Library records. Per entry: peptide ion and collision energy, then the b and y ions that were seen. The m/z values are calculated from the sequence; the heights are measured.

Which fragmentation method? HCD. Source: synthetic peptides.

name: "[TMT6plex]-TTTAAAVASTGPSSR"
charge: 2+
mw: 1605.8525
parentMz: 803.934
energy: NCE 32
masses: [175.119, 262.151, 331.218, 432.266, 446.236, 503.257, 533.313, 604.350, 675.387, 691.337, 746.425, 762.374, 845.493, 861.442, 916.530, 932.480, 1003.517, 1074.554, 1104.610, 1161.631, 1175.601, 1276.649, 1345.716, 1432.748]
heights: [368, 79, 815, 473, 184, 263, 526, 657, 736, 315, 946, 631, 841, 500, 657, 710, 999, 579, 105, 184, 552, 894, 53, 158]
label: ["y1+", "y2+", "b1+", "b2+", "y4+", "y5+", "b3+", "b4+", "b5+", "y7+", "b6+", "y8+", "b7+", "y9+", "b8+", "y10+", "y11+", "y12+", "b10+", "b11+", "y13+", "y14+", "b13+", "b14+"]

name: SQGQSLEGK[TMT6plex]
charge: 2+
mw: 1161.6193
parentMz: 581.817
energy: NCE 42
masses: [216.098, 273.119, 376.276, 401.178, 433.297, 562.340, 675.424, 762.456, 890.514, 947.536]
heights: [559, 270, 300, 30, 999, 819, 340, 460, 50, 180]
label: ["b2+", "b3+", "y1+", "b4+", "y2+", "y3+", "y4+", "y5+", "y6+", "y7+"]

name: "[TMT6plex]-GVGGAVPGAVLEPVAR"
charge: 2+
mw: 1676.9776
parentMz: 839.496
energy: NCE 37
masses: [175.119, 246.156, 287.192, 345.224, 386.260, 442.277, 443.282, 500.303, 571.340, 670.409, 684.404, 783.472, 824.483, 854.509, 895.520, 911.531, 994.588, 1008.584, 1107.652, 1178.689, 1235.711, 1236.715, 1292.732, 1391.801, 1503.873]
heights: [420, 70, 400, 10, 270, 999, 260, 260, 989, 919, 60, 40, 60, 30, 160, 40, 120, 599, 120, 30, 60, 120, 180, 50, 30]
label: ["y1+", "y2+", "b1+", "y3+", "b2+", "y4+", "b3+", "b4+", "b5+", "b6+", "y6+", "y7+", "b8+", "y8+", "b9+", "y9+", "b10+", "y10+", "y11+", "y12+", "y13+", "b12+", "y14+", "y15+", "b15+"]

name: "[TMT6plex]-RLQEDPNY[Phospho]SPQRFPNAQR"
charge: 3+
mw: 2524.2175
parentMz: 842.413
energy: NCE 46
masses: [175.119, 303.178, 374.215, 378.732, 386.271, 436.245, 488.258, 499.355, 541.793, 557.299, 585.310, 627.414, 732.379, 756.457, 871.484, 1082.579]
heights: [999, 140, 100, 130, 350, 979, 100, 110, 140, 210, 559, 110, 410, 240, 969, 80]
label: ["y1+", "y2+", "y3+", "b4++", "b1+", "b5++", "y4+", "b2+", "b7++", "y9++", "y5+", "b3+", "y6+", "b4+", "b5+", "b7+"]

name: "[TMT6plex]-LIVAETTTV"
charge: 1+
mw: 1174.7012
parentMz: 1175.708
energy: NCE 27
masses: [343.254, 456.338, 555.407, 626.444, 720.377, 755.486, 833.461, 856.534, 957.582, 1058.630]
heights: [280, 599, 879, 659, 20, 999, 30, 759, 609, 420]
label: ["b1+", "b2+", "b3+", "b4+", "y7+", "b5+", "y8+", "b6+", "b7+", "b8+"]

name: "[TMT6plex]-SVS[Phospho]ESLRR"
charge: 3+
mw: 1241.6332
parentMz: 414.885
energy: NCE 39
masses: [166.114, 175.119, 222.656, 266.172, 317.202, 330.693, 331.220, 416.271, 444.304, 531.336]
heights: [30, 999, 80, 799, 430, 60, 20, 280, 20, 50]
label: ["y2++", "y1+", "y3++", "y4++", "b1+", "y5++", "y2+", "b2+", "y3+", "y4+"]

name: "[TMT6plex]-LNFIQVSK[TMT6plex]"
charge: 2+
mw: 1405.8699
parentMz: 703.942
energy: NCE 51
masses: [343.254, 376.276, 457.297, 463.308, 562.376, 604.366, 690.435, 717.450, 803.519, 845.508]
heights: [659, 170, 999, 230, 80, 410, 50, 100, 20, 50]
label: ["b1+", "y1+", "b2+", "y2+", "y3+", "b3+", "y4+", "b4+", "y5+", "b5+"]

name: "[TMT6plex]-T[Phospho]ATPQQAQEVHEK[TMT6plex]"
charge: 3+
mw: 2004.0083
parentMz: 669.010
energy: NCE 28
masses: [321.692, 371.226, 376.276, 411.184, 499.777, 505.318, 535.296, 583.269, 711.881, 741.446, 750.856, 762.404, 797.923, 808.380, 815.377, 870.488, 936.439, 998.547, 1007.476, 1069.584, 1363.646]
heights: [979, 529, 809, 460, 150, 999, 250, 719, 889, 420, 380, 310, 639, 290, 270, 430, 320, 290, 190, 180, 210]
label: ["y3++", "y4++", "y1+", "b1+", "y6++", "y2+", "y7++", "b3+", "y10++", "y4+", "b11++", "y11++", "y12++", "b5+", "b12++", "y5+", "b6+", "y6+", "b7+", "y7+", "b10+"]

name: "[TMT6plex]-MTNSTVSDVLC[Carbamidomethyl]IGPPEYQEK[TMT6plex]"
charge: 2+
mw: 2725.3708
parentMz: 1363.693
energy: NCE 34
masses: [361.211, 376.276, 462.258, 505.318, 576.301, 633.377, 663.333, 764.381, 796.440, 863.449, 925.483, 950.481, 1022.536, 1065.508, 1119.588, 1164.577, 1176.610, 1277.661, 1289.694, 1437.692, 1449.724, 1550.776, 1562.809, 1607.797, 1661.877, 1776.904, 1863.936]
heights: [140, 300, 110, 190, 130, 180, 130, 270, 250, 320, 20, 130, 150, 599, 619, 350, 999, 340, 210, 290, 210, 200, 110, 140, 60, 20, 30]
label: ["b1+", "y1+", "b2+", "y2+", "b3+", "y3+", "b4+", "b5+", "y4+", "b6+", "y5+", "b7+", "y6+", "b8+", "y7+", "b9+", "y8+", "b10+", "y9+", "b11+", "y10+", "b12+", "y11+", "b13+", "y12+", "y13+", "y14+"]

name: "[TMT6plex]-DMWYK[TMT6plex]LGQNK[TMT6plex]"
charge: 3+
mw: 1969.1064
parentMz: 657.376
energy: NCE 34
masses: [345.197, 376.276, 476.238, 490.319, 573.374, 591.823, 618.377, 648.365, 654.906, 662.317, 675.399, 676.875, 740.905, 747.945, 788.483, 813.466, 825.380]
heights: [759, 709, 340, 390, 350, 809, 220, 999, 569, 290, 919, 400, 330, 509, 470, 599, 160]
label: ["b1+", "y1+", "b2+", "y2+", "y6++", "b5++", "y3+", "b6++", "y7++", "b3+", "y4+", "b7++", "b8++", "y8++", "y5+", "y9++", "b4+"]

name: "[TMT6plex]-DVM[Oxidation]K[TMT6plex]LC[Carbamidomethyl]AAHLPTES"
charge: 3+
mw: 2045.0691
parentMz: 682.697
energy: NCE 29
masses: [106.050, 235.092, 336.140, 345.197, 433.193, 474.783, 531.325, 546.277, 611.340, 646.859, 728.395, 750.907, 807.449, 851.447, 1363.748]
heights: [10, 70, 80, 170, 879, 30, 50, 120, 70, 190, 20, 999, 450, 20, 20]
label: ["y1+", "y2+", "y3+", "b1+", "y4+", "b4++", "b5++", "y5+", "b6++", "b7++", "y11++", "b9++", "b10++", "y13++", "b8+"]

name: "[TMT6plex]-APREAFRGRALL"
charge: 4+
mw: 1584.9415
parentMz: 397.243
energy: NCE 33
masses: [132.102, 245.186, 277.684, 301.207, 342.206, 353.208, 372.215, 377.724, 398.260, 416.761, 424.249, 429.254, 447.928, 451.258, 452.280, 485.623, 516.801, 529.346, 557.820, 635.870, 643.378]
heights: [420, 60, 270, 999, 150, 260, 40, 250, 30, 100, 120, 170, 60, 180, 350, 50, 370, 120, 30, 30, 10]
label: ["y1+", "y2+", "b3++", "b1+", "b4++", "b7+++", "b8+++", "b5++", "b2+", "y7++", "b9+++", "y11+++", "b10+++", "b6++", "y8++", "b11+++", "y9++", "y5+", "b8++", "b9++", "y11++"]

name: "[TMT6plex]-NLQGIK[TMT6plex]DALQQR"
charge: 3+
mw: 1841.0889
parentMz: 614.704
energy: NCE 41
masses: [175.119, 303.178, 344.213, 431.236, 457.297, 544.320, 556.863, 585.356, 600.867, 614.377, 615.357, 629.377, 642.377, 649.895, 693.407, 706.437, 730.384, 749.949, 755.461, 770.467, 1087.642, 1257.748, 1385.806]
heights: [519, 80, 440, 80, 250, 140, 90, 210, 20, 839, 999, 90, 230, 360, 80, 160, 250, 100, 120, 80, 40, 80, 20]
label: ["y1+", "y2+", "b1+", "y3+", "b2+", "y4+", "b6++", "b3+", "y8++", "b7++", "y5+", "y9++", "b4+", "b8++", "y10++", "b9++", "y6+", "y11++", "b5+", "b10++", "y7+", "y9+", "y10+"]

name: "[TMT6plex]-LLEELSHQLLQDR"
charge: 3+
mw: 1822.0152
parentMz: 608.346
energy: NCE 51
masses: [175.119, 290.146, 343.254, 418.204, 456.338, 531.289, 585.381, 590.332, 644.373, 714.424, 772.431, 827.508, 909.490, 914.540, 996.522]
heights: [759, 100, 989, 110, 689, 200, 999, 10, 210, 819, 120, 160, 20, 90, 20]
label: ["y1+", "y2+", "b1+", "y3+", "b2+", "y4+", "b3+", "b8++", "y5+", "b4+", "y6+", "b5+", "y7+", "b6+", "y8+"]